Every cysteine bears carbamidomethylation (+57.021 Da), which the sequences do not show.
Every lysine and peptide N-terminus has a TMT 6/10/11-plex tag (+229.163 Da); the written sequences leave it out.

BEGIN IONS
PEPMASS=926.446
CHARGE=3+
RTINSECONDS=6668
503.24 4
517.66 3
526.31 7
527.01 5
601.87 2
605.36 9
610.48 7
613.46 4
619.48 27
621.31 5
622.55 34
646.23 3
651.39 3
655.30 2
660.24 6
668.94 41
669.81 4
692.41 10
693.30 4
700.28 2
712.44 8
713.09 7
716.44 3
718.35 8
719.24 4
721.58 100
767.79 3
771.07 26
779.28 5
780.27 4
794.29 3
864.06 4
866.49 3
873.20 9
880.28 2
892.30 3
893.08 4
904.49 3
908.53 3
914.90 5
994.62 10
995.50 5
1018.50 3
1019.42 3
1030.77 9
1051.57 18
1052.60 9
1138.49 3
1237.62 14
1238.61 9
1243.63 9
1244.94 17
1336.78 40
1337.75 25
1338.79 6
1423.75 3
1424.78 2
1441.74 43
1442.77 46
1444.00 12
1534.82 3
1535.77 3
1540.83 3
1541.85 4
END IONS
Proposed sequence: NYNASSQGWVPTPQNWSQNVDR [99%]
PTMs: only the fixed ones | Molecular formula: C118[13C]4H178N35[15N]O39 | Share of listed intensity explained: 81% | Bonds covered: 13 of 21 | Species: Paratrimastix pyriformis | Order not shown by the fragments: N1-N3, P11-T12, P13-Q14, S17-Q18, N19-V20, D21-R22
Fragment assignments: 503.24 [y4], 619.48 [b9^2], 621.31 [b3], 622.55 [y10^2], 668.94 [b10^2], 692.41 [b4], 693.30 [b4 13C], 712.44 [y12-18^2], 718.35 [y6], 719.24 [y6 13C], 721.58 [y12^2], 771.07 [y13^2], 864.06 [y14^2], 866.49 [b6], 904.49 [y7], 994.62 [b7], 995.50 [b7 13C], 1018.50 [y8], 1019.42 [y8 13C], 1030.77 [b16^2], 1051.57 [b8], 1052.60 [b8 13C], 1237.62 [b9], 1238.61 [b9 13C], 1243.63 [y10], 1244.94 [b20^2], 1336.78 [b10], 1337.75 [b10 13C], 1423.75 [y12-18], 1424.78 [y12-18 13C], 1441.74 [y12], 1442.77 [y12 13C], 1534.82 [b12], 1535.77 [b12 13C], 1540.83 [y13], 1541.85 [y13 13C]

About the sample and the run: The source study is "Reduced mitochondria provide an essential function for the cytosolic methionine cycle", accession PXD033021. Material from Paratrimastix pyriformis was analysed. The sample: material: cells; tmt channels: differential centrifugation subcellular fractions (LOPIT). Cleaved with trypsin. Measured on Orbitrap Fusion (CID). Low-resolution MS/MS; allow 0.5 m/z on fragment masses.